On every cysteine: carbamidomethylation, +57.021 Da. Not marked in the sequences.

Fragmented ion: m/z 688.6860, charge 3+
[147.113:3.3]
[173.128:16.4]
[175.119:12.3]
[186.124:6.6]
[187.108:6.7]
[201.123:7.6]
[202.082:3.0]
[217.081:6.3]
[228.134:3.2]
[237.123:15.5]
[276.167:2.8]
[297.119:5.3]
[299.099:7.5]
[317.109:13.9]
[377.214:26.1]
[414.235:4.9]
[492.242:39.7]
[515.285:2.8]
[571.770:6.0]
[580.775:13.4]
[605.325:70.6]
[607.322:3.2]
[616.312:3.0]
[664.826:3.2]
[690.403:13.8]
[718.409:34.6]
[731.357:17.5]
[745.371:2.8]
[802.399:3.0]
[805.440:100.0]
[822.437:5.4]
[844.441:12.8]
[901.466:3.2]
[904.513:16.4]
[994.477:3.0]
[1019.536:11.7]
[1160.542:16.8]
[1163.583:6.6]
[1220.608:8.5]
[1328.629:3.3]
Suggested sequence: VGKETSELGGSDVSILDTTR
Estimated probability: 99%
Chemical formula: C85H146N24O35; Calculated mass: 2063.0382 Da; Precursor error: -1.0 ppm; Intensity explained: 88%; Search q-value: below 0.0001; Source protein: E3 ubiquitin-protein ligase RNF213 (RNF213, Q63HN8); Order not fixed by the main ion series: V1-E4, S6-E7, G10-S11
Ion assignments:
173.128,internal-SI-28
175.119,y1
186.124,internal-GK
187.108,internal-VS
201.123,internal-SI
202.082,internal-GGS
217.081,internal-SE
228.134,internal-LGG
276.167,y2
317.109,internal-GGSD
377.214,y3
414.235,b4
492.242,y4
515.285,b5
571.770,b12-18^2
580.775,b12^2
605.325,y5
664.826,b14-18^2
718.409,y6
731.357,b7
805.440,y7
844.441,b8
901.466,b9
904.513,y8
1019.536,y9
1160.542,b12
1163.583,y11
1220.608,y12
1328.629,b14-18

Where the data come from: The sample was sourced from Homo sapiens. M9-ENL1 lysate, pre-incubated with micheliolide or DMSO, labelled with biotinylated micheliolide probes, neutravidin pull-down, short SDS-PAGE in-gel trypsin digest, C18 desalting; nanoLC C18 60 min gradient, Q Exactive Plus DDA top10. Recorded for this sample: strain: M9-ENL1; material: cell lysate; extract: neutravidin pull-down with biotinylated micheliolide probe. The proteins underwent trypsin digestion. Mass spectrometer: Q Exactive Plus. Fragmentation method: HCD.